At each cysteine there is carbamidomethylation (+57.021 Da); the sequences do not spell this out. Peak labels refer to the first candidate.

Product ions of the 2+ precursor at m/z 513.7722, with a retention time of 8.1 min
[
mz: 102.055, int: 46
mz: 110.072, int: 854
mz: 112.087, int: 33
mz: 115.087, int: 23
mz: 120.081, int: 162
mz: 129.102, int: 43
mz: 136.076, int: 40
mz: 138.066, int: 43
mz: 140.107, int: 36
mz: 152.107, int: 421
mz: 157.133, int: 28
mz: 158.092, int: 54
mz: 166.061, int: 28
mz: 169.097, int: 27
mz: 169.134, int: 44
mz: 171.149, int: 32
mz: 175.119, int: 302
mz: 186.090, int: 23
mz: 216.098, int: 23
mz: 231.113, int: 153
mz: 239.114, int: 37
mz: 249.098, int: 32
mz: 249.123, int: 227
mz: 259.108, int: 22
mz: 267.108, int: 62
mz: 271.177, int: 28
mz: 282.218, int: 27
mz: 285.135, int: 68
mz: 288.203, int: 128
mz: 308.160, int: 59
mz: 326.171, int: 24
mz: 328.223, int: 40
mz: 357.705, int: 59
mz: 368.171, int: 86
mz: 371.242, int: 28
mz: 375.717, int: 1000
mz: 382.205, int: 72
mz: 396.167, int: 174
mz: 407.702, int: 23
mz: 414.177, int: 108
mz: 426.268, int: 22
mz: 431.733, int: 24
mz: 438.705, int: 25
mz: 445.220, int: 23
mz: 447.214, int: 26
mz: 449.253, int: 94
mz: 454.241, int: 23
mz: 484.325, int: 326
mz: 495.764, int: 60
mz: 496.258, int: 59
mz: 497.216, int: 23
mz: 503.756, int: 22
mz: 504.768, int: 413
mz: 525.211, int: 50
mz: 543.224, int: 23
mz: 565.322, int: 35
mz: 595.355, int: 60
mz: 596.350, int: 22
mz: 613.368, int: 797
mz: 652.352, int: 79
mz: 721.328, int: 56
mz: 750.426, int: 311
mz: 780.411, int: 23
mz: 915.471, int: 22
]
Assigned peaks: y1 +R = 175.119 | y2 +L = 288.203 | y3 +K[Crotonyl] = 484.325 | y4 +E = 613.368 | y5 +H = 750.426 | y5(2+) = 375.717 | y6(2+) +F = 449.253 | b3 +EFH = 414.177 | b4 +E = 543.224 | y1-NH3 = 158.092 | y2-NH3 = 271.177 | y4-H2O = 595.355 | b2-H2O = 259.108 | b3-H2O = 396.167 | b4-H2O = 525.211 | b5-H2O = 721.328 | a1 = 102.055 | a2 = 249.123 | precursor-H2O(2+) = 504.768 | int HE-CO = 239.114 | int HE-H2O = 249.098 | int HE = 267.108 | int FH = 285.135 | int EK[Crotonyl]-H2O = 308.160 | int EK[Crotonyl] = 326.171 | immonium H = 110.072 | immonium R-NH3 = 112.087 | immonium F = 120.081
Peptide call: EFHEK[Crotonyl]LR (confidence 99%)
Calculated monoisotopic mass: 1025.5294 Da
Intensity explained: 76%
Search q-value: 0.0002
Taxon: Escherichia coli
Observed mass: 1025.530 Da

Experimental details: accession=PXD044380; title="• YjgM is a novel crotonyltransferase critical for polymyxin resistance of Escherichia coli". Organism: Escherichia coli. The study asks whether lysine crotonylation occurs in Escherichia coli and how the crotonyltransferase YjgM affects polymyxin resistance through crotonylation of PmrA. Crotonylated peptides were enriched from whole-cell protein digests and analysed by LC-MS/MS. Only one wild-type run is deposited here. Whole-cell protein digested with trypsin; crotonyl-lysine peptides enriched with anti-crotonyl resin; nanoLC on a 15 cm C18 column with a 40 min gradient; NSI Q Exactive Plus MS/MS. Experimental condition: material: whole-cell protein; genotype: wild type; extract: crotonyl-lysine peptide enrichment. Protease: trypsin. MS/MS fragmentation: HCD.